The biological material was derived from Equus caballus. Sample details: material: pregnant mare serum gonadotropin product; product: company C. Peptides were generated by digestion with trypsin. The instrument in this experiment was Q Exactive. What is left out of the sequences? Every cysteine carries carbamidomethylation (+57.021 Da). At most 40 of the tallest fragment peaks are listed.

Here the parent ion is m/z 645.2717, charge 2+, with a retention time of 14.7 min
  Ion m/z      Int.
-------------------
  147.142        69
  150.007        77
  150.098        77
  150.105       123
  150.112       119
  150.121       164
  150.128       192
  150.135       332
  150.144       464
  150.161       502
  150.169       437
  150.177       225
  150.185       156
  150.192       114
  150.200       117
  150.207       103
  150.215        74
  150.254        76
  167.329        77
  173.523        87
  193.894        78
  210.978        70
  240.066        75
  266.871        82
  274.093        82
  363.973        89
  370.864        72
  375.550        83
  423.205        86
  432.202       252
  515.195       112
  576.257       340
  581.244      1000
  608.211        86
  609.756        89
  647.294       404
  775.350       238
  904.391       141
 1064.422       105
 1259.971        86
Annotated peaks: y3 +PCR 432.202, y5 +GS 576.257, y6 +A 647.294, y7 +Q 775.350, y8 +E 904.391, y9 +C 1064.422, y10 2+ +P 581.244, y11 2+ +G 609.756, b5 515.195
Peptide matches:
1. AGPCEQAGSPCR (0.99)
Modifications: only the fixed ones
Formula: C49H80N18O19S2
Theoretical neutral mass: 1288.5289 Da
Mass error: -0.0 ppm
Matched intensity: 37%
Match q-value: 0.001
Protein match: Protein delta homolog 2 (DLK2, A0A9L0TU78)
Taxon: Equus caballus
Stretches of unproven order: G8-S9, P10-R12